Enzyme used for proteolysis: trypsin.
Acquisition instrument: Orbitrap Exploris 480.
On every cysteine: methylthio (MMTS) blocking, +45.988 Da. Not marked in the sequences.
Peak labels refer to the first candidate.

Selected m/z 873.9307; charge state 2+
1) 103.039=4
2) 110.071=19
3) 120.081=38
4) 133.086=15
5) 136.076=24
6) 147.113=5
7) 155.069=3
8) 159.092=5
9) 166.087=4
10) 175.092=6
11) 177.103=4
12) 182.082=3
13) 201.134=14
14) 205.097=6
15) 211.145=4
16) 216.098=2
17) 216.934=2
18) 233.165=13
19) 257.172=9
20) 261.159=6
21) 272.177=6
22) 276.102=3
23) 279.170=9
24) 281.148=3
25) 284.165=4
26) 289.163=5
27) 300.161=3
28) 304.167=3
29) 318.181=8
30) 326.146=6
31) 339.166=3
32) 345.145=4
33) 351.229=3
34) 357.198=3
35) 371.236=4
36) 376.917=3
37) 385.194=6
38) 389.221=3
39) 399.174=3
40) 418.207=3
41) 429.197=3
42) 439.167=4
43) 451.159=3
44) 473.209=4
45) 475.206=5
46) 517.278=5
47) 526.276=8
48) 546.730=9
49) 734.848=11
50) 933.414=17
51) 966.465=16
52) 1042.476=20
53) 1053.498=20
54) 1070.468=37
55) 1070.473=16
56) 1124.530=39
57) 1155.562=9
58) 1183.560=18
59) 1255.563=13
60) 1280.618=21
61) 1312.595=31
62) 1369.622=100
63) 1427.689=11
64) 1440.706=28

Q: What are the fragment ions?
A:
110.071	imm. H
120.081	imm. F
136.076	imm. Y
166.087	y1
233.165	a2
261.159	b2
279.170	y2
389.221	b3
526.276	b4
734.848	b12^2+
933.414	b7
1042.476	a8
1070.468	b8
1155.562	a9
1183.560	b9
1312.595	b10
1369.622	b11

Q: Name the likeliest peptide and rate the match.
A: IFQHEYDHLEGVLF - 0.99